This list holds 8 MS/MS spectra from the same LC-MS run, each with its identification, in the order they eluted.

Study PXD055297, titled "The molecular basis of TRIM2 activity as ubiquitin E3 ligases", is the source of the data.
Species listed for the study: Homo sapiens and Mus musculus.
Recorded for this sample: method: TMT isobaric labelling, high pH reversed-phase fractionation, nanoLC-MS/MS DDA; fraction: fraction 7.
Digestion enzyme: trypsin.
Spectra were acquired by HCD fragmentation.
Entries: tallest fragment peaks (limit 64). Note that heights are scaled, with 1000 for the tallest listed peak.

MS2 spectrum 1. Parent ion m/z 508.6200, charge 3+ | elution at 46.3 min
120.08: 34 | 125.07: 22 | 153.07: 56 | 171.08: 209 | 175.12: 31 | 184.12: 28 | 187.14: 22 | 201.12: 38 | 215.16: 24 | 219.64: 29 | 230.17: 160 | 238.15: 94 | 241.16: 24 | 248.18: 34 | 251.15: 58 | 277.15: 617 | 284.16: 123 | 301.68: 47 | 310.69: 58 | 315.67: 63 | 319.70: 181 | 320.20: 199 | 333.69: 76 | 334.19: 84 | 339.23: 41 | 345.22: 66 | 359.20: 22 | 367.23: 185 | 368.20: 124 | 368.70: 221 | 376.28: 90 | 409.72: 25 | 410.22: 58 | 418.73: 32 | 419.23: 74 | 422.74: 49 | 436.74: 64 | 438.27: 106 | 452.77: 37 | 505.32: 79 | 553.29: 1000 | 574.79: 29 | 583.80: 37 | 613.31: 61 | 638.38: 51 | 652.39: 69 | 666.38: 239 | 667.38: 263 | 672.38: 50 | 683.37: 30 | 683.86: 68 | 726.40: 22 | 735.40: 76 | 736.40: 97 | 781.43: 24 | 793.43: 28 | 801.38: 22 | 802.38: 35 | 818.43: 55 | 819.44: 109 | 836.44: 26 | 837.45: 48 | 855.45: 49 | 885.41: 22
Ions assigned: immonium F at 120.08, intact tag at 230.17, b2 2+ at 251.15, b3 2+ at 315.67, y1 at 376.28, b5 2+ at 436.74, y2 at 505.32, b7 2+ at 574.79, b3-NH3 at 613.31, y3 at 652.39, b4-NH3 at 726.40, y4 at 781.43, b5-NH3 at 855.45
Best candidate: [TMT6plex]-RDELEFEK[TMT6plex]
Assignment confidence: very likely
Chemical formula: C62[13C]8H112N14[15N]2O21 | Calculated monoisotopic mass: 1522.8397 Da | Precursor error: -1.0 ppm | Share of listed intensity explained: 13% | Backbone bonds with an ion: 6 of 7

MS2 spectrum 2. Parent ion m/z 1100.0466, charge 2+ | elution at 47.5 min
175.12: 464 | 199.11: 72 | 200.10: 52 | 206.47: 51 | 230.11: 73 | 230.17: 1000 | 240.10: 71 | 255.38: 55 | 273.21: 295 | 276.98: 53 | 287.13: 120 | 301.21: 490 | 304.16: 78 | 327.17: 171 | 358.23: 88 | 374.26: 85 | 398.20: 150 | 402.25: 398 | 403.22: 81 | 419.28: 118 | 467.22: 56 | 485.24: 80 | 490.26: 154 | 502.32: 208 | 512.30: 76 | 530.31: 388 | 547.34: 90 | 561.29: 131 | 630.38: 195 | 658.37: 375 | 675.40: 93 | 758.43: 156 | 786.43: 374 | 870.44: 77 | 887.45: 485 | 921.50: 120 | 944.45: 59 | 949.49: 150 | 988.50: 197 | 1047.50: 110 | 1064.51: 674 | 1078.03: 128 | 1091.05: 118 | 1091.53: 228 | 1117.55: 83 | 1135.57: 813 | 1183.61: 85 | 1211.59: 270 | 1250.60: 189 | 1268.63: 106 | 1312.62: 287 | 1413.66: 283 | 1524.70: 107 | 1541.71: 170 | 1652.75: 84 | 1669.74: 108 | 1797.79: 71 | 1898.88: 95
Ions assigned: y1 at 175.12, int. TP at 199.11, int. TQ at 230.11, intact tag at 230.17, a1 at 273.21, y2-NH3 at 287.13, b1 at 301.21, y2 at 304.16, int. PTQ at 327.17, a2 at 374.26, int. PTQA at 398.20, b2 at 402.25, y3 at 403.22, y4 at 490.26, a3 at 502.32, b3-H2O at 512.30, b3 at 530.31, y5 at 561.29, a4 at 630.38, b4 at 658.37, a5 at 758.43, b5 at 786.43, y8-NH3 at 870.44, y8 at 887.45, a6 at 921.50, b6 at 949.49, y9 at 988.50, b7-NH3 at 1047.50, b7 at 1064.51, p-H2O 2+ at 1091.05, p-NH3 2+ at 1091.53, y10-H2O at 1117.55, y10 at 1135.57, b8 at 1211.59, y11 at 1250.60, b9 at 1312.62, y12 at 1413.66, y13-NH3 at 1524.70, y13 at 1541.71, y14-NH3 at 1652.75, y16 at 1898.88
Best candidate: [TMT6plex]-ATQQQYDFTPTQASVER
Assignment confidence: near certain
Chemical formula: C92[13C]4H148N25[15N]O33 | Calculated monoisotopic mass: 2198.0807 Da | Precursor error: -0.9 ppm | Share of listed intensity explained: 88% | Backbone bonds with an ion: 14 of 16

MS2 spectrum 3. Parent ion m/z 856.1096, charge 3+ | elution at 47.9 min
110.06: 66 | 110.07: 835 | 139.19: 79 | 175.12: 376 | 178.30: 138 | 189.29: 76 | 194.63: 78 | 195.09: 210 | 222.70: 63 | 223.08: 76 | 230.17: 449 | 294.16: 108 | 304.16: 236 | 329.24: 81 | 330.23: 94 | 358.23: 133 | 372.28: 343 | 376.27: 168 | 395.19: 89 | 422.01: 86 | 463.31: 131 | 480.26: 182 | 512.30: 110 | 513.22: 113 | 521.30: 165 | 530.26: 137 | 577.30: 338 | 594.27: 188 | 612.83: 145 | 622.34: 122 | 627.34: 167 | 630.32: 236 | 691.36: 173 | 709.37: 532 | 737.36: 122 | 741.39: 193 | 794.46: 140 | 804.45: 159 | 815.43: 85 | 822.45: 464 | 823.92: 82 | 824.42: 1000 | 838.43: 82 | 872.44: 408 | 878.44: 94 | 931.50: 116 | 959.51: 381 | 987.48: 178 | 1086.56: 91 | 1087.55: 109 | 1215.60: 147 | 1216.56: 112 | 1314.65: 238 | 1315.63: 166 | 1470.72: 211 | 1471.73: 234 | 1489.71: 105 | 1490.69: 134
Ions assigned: immonium H at 110.07, y1 at 175.12, int. HG at 195.09, intact tag at 230.17, int. HGV at 294.16, y2 at 304.16, a1 at 330.23, b1 at 358.23, b6 2+ at 480.26, y4-NH3 at 513.22, b2 at 521.30, y4 at 530.26, b8 2+ at 577.30, b3 at 622.34, b4-H2O at 691.36, b4 at 709.37, a5 at 794.46, b5-H2O at 804.45, b5 at 822.45, y8 at 872.44, b6 at 959.51, y9 at 987.48, y10 at 1086.56, y10 isotope at 1087.55, y11 at 1215.60, y12 at 1314.65, y14 at 1470.72, y14 isotope at 1471.73
Best candidate: [TMT6plex]-QYTSIHHGVVEVDAAVTPEER
Assignment confidence: near certain
Chemical formula: C109[13C]4H177N30[15N]O37 | Calculated monoisotopic mass: 2565.3026 Da | Precursor error: +1.7 ppm | Share of listed intensity explained: 60% | Backbone bonds with an ion: 16 of 20

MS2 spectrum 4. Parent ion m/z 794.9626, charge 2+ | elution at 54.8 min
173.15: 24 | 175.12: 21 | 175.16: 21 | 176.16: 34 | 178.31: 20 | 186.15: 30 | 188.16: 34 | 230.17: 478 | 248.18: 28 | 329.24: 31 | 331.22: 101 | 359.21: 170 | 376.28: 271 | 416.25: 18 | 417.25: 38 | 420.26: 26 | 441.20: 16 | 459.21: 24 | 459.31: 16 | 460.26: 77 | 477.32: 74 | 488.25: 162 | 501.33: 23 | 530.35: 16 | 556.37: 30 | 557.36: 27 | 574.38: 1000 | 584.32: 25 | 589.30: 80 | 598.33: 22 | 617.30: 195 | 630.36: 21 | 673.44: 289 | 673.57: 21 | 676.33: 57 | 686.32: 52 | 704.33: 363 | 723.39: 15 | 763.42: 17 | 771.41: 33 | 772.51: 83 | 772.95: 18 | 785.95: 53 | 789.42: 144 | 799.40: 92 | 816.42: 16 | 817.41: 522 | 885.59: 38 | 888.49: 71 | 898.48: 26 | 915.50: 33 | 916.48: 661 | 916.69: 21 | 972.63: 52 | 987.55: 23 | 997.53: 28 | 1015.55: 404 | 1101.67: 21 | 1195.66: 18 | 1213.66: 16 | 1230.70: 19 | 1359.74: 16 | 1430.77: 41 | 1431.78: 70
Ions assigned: intact tag at 230.17, a1 at 331.22, b1 at 359.21, y1 at 376.28, int. EESL at 459.21, y2-H2O at 459.31, a2 at 460.26, y2 at 477.32, b2 at 488.25, y3-H2O at 556.37, y3 at 574.38, a3 at 589.30, b3 at 617.30, y4 at 673.44, a4 at 676.33, b4-H2O at 686.32, b4 at 704.33, y5 at 772.51, p-H2O 2+ at 785.95, a5 at 789.42, b5-H2O at 799.40, b5 at 817.41, y6 at 885.59, a6 at 888.49, b6-H2O at 898.48, b6 at 916.48, y7 at 972.63, b7-H2O at 997.53, b7 at 1015.55, y8 at 1101.67, y9 at 1230.70
Best candidate: [TMT6plex]-EEESLVVPTK[TMT6plex]
Assignment confidence: near certain
Chemical formula: C65[13C]8H123N13[15N]2O23 | Calculated monoisotopic mass: 1587.9125 Da | Precursor error: -1.2 ppm | Share of listed intensity explained: 87% | Backbone bonds with an ion: 9 of 9

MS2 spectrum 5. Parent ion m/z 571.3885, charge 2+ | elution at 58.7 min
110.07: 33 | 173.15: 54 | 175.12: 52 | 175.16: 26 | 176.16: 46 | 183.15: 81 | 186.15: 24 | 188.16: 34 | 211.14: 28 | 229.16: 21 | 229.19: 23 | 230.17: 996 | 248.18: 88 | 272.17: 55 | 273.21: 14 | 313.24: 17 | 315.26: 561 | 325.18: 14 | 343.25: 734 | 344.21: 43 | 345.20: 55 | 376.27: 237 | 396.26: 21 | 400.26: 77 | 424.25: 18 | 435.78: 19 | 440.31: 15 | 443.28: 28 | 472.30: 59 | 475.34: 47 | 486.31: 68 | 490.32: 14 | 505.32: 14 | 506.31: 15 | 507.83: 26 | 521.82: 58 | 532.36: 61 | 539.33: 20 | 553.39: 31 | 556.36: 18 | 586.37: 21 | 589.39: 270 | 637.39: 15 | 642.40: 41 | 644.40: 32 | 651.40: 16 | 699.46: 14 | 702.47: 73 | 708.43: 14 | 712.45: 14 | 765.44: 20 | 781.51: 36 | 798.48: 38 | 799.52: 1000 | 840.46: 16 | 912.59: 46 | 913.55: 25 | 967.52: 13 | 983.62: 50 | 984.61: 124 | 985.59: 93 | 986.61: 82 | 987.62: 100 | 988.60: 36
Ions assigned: int. PI-CO at 183.15, int. PI at 211.14, intact tag at 230.17, a1 at 315.26, int. PIGG at 325.18, b1 at 343.25, y1 at 376.27, y6 2+ at 400.26, int. PIGGV at 424.25, b2 at 440.31, y2 at 475.34, y3 at 532.36, b3 at 553.39, y4 at 589.39, y5 at 702.47, y6 at 799.52
Best candidate: [TMT6plex]-IPIGGVK[TMT6plex]
Assignment confidence: very likely
Lower-ranked matches: [TMT6plex]-LPLGGVK[TMT6plex] (long shot)
Chemical formula: C48[13C]8H98N10[15N]2O12 | Calculated monoisotopic mass: 1140.7636 Da | Precursor error: -1.0 ppm | Share of listed intensity explained: 70% | Backbone bonds with an ion: 6 of 6

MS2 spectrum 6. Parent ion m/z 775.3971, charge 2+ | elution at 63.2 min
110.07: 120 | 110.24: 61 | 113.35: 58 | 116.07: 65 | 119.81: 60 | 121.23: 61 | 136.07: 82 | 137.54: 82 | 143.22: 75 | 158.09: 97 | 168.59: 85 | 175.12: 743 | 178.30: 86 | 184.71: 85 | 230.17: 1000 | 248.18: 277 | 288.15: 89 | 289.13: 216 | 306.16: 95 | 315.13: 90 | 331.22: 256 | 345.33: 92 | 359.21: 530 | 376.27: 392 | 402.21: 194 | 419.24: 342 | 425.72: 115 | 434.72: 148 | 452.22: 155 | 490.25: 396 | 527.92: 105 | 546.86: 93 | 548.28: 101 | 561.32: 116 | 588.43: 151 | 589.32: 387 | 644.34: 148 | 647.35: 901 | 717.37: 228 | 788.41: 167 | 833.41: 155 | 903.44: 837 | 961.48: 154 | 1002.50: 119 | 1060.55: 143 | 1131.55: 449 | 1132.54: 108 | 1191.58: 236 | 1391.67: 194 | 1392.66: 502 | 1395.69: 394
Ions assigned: y1-NH3 at 158.09, y1 at 175.12, intact tag at 230.17, y2-NH3 at 289.13, y2 at 306.16, a1 at 331.22, b1 at 359.21, y3-NH3 at 402.21, y3 at 419.24, b2 at 490.25, y4 at 548.28, a3 at 561.32, b3 at 589.32, y5 at 647.35, b4 at 717.37, b5 at 788.41, y7 at 833.41, b6 at 903.44, y8 at 961.48, b7 at 1002.50, y9 at 1060.55, b8 at 1131.55, y10 at 1191.58
Best candidate: [TMT6plex]-EMVQADVELMR
Assignment confidence: near certain
Chemical formula: C62[13C]4H113N16[15N]O21S2 | Calculated monoisotopic mass: 1548.7843 Da | Precursor error: -3.0 ppm | Share of listed intensity explained: 66% | Backbone bonds with an ion: 10 of 10

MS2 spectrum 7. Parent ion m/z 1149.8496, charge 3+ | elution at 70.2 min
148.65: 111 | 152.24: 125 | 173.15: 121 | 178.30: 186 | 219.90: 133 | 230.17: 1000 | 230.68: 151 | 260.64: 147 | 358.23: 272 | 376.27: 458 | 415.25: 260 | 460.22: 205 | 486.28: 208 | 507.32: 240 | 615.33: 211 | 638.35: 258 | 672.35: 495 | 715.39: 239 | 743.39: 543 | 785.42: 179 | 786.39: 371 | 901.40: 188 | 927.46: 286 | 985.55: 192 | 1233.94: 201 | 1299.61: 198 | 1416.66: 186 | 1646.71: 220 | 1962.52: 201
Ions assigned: intact tag at 230.17, b1 at 358.23, y1 at 376.27, b2 at 415.25, b3 at 486.28, y2 at 507.32, b4 at 615.33, y3 at 638.35, b5 at 672.35, a6 at 715.39, b6 at 743.39, y4 at 785.42, y11 2+ at 786.39, y13 2+ at 901.40, b8 at 927.46, y6 at 985.55, b12 at 1416.66, b14 at 1646.71
Best candidate: [TMT6plex]-QGAEGAPSPNYDDDDDERADDSLFMMK[TMT6plex]
Assignment confidence: near certain
Chemical formula: C138[13C]8H221N35[15N]2O55S2 | Calculated monoisotopic mass: 3446.5284 Da | Precursor error: -0.4 ppm | Share of listed intensity explained: 77% | Backbone bonds with an ion: 15 of 26

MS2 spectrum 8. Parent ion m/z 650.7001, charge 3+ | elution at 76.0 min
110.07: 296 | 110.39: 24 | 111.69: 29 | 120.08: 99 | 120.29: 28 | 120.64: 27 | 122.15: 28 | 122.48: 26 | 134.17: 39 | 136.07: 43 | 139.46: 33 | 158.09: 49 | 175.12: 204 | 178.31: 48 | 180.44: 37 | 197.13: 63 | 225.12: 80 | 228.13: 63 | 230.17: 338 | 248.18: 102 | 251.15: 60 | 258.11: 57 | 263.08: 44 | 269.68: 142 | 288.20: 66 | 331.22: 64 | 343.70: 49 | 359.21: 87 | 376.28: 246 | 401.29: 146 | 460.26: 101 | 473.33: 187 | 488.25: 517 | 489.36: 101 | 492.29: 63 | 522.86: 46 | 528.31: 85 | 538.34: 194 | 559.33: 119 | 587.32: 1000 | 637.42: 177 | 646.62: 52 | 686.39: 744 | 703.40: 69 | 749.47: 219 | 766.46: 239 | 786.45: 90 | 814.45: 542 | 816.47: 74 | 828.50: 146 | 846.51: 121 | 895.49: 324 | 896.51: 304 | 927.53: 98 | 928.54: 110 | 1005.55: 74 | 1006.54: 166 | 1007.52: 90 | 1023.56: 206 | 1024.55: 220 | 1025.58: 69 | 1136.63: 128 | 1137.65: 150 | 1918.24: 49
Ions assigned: immonium H at 110.07, y1-NH3 at 158.09, y1 at 175.12, int. VQ at 228.13, intact tag at 230.17, int. HL at 251.15, int. QE at 258.11, y4 2+ at 269.68, y2 at 288.20, a1 at 331.22, b1 at 359.21, y3 at 401.29, a2 at 460.26, b2 at 488.25, y4 at 538.34, a3 at 559.33, b3 at 587.32, y5 at 637.42, b4 at 686.39, y6 at 766.46, a5 at 786.45, b5 at 814.45, y7 at 895.49, b6 at 927.53, b6 isotope at 928.54, y8-H2O at 1005.55, y8-NH3 at 1006.54, y8 at 1023.56, y8 isotope at 1024.55, y9 at 1136.63
Best candidate: [TMT6plex]-EEVVQLQEEVHLLR
Assignment confidence: near certain
Chemical formula: C83[13C]4H145N22[15N]O27 | Calculated monoisotopic mass: 1949.0785 Da | Precursor error: -0.0 ppm | Share of listed intensity explained: 70% | Backbone bonds with an ion: 13 of 13